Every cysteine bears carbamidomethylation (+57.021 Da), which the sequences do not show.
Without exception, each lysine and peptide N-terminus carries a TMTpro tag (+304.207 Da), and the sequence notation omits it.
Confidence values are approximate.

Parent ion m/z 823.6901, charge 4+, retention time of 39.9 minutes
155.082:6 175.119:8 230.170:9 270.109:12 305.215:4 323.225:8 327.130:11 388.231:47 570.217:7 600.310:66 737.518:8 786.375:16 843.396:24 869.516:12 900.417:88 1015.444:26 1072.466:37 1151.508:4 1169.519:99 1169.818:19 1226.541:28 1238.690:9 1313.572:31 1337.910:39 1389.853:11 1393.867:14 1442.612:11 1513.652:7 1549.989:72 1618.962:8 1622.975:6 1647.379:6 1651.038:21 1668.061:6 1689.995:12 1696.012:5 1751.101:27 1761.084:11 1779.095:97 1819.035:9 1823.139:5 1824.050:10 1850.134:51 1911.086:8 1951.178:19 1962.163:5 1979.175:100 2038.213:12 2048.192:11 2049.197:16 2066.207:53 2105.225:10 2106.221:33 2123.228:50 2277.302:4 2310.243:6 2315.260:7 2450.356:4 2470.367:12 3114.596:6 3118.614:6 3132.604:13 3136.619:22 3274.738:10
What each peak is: 175.119 (y1 +R), 388.231 (y4 +GGV), 600.310 (y6 +PD), 786.375 (y8 +GE), 843.396 (y9 +G), 900.417 (y10 +G), 1015.444 (y11 +D), 1072.466 (y12 +G), 1169.519 (y13 +P), 1226.541 (y14 +G), 1313.572 (y15 +S), 1442.612 (y16 +E), 1513.652 (y17 +A), 737.518 (b1 +K), 1169.818 (b2 +K), 1337.910 (b4 +PA), 1549.989 (b6 +PD), 1651.038 (b7 +T), 1779.095 (b8 +Q), 1850.134 (b9 +A), 1979.175 (b10 +E), 2066.207 (b11 +S), 2123.228 (b12 +G), 2277.302 (b14 +PG), 1151.508 (y13-H2O), 1761.084 (b8-H2O), 1962.163 (b10-NH3), 2048.192 (b11-H2O), 2049.197 (b11-NH3), 2105.225 (b12-H2O), 1751.101 (a8), 1951.178 (a10), 2038.213 (a11), 155.082 (internal-GP), 270.109 (internal-PGD), 327.130 (internal-GPGD), 305.215 (cleaved tag)
Proposed sequence: KKPAPDTQAESGPGDGGGEPDGGVR
Est. probability: 0.99
Other contenders: none
Modified residues: only the fixed ones; Calculated monoisotopic mass: 3290.7313 Da; Mass error: +0.0 ppm; Share of listed intensity explained: 81%; Neutral mass: 3290.731 Da; Stretches of unproven order: P3-A4, P5-D6, G18-E19, P20-D21, G22-V24

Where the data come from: The origin of the sample is Rattus norvegicus. The sample: material: hippocampus; time: young adult (8 weeks old at start); tmt mix: ethanol gavage and water gavage rats; fraction: 6. Peptides were produced with trypsin as the protease. The measurements were made on Q Exactive HF.